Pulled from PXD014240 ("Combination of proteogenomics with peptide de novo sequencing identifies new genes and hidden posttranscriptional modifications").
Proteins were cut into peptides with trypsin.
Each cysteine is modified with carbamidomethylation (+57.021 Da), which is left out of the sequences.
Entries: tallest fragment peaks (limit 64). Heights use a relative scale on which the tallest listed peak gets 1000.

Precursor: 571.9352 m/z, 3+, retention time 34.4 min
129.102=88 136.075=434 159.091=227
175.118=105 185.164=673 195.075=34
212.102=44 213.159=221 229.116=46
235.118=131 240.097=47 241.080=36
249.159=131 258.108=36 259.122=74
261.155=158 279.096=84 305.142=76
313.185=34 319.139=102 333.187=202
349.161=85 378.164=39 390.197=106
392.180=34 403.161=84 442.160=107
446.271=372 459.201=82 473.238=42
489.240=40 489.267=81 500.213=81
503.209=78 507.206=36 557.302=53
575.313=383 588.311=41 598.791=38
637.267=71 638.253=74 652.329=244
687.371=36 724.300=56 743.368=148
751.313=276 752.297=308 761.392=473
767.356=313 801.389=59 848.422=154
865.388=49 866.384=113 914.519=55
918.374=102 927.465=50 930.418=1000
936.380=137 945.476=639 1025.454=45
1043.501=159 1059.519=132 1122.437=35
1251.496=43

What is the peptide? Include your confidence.
  QEYPHNPSWEIASR (99%)

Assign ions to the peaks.
ion	m/z
y(1) +R	175.118
y(3) +AS	333.187
y(4) +I	446.271
y(5) +E	575.313
y(6) +W	761.392
y(7) +S	848.422
y(8) +P	945.476
y(8)++	473.238
y(9) +N	1059.519
y(10)++ +H	598.791
b(2) +QE	258.108
b(7)	866.384
y(5)-H2O	557.302
y(8)-H2O	927.465
b(2)-H2O	240.097
b(2)-NH3	241.080
b(3)-H2O	403.161
b(4)-H2O	500.213
b(5)-H2O	637.267
b(5)-NH3	638.253
b(5)-H2O++	319.139
b(6)-H2O	751.313
b(6)-NH3	752.297
b(8)-NH3	936.380
b(10)-NH3	1251.496
NP internal	212.102
PH internal	235.118
PHN internal	349.161
immonium Y	136.075
immonium W	159.091

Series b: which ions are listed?
b2 and b7.